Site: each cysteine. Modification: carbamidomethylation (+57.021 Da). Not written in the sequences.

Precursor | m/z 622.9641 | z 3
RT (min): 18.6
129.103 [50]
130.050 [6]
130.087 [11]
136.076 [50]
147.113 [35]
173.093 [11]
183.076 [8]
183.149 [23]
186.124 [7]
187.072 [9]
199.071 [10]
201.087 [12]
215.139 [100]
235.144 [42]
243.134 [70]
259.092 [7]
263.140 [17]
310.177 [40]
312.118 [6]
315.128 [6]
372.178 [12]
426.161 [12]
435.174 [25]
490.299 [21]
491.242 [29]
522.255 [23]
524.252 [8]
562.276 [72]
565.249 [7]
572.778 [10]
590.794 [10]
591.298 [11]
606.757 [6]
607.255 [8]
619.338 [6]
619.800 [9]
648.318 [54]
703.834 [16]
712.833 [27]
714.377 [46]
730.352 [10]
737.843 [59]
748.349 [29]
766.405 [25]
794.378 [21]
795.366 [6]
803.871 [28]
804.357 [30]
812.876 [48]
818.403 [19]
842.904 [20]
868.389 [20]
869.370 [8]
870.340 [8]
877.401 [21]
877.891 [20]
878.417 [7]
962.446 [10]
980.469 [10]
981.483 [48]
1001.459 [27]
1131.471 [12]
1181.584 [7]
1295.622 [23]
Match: LEEAEGGAESQFETNKK
Confidence: very high, 99%
PTMs: none | Molecular formula: C78H123N21O32 | Theoretical neutral mass: 1865.8643 Da | Explained intensity: 55% | Bonds covered: 12 of 16 | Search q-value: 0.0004 | Neutral mass: 1865.870 Da
Marked peaks:
y1-H2O 129.103
y1-NH3 130.087
y1 147.113
internal EA-CO 173.093
internal EA-H2O 183.076
internal EG 187.072
internal EA 201.087
a2 215.139
b2 243.134
internal EE 259.092
y5 2+ 310.177
internal AEGG 315.128
b3 372.178
y4 490.299
y10 2+ 591.298
y5 619.338
y11 2+ 619.800
y12 2+ 648.318
y13-H2O 2+ 703.834
y13 2+ 712.833
y14 2+ 748.349
y6 766.405
y15-H2O 2+ 803.871
y15-NH3 2+ 804.357
y15 2+ 812.876
y16-H2O 2+ 868.389
y16 2+ 877.401
y8 981.483
y10 1181.584
y12 1295.622

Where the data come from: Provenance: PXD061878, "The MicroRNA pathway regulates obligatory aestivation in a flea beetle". Organism(s): Psylliodes chrysocephalus. Sample details: material: whole body, adult females (pool of 4). Proteolysis was carried out with trypsin. Fragmentation by HCD; spectra measured on Q Exactive.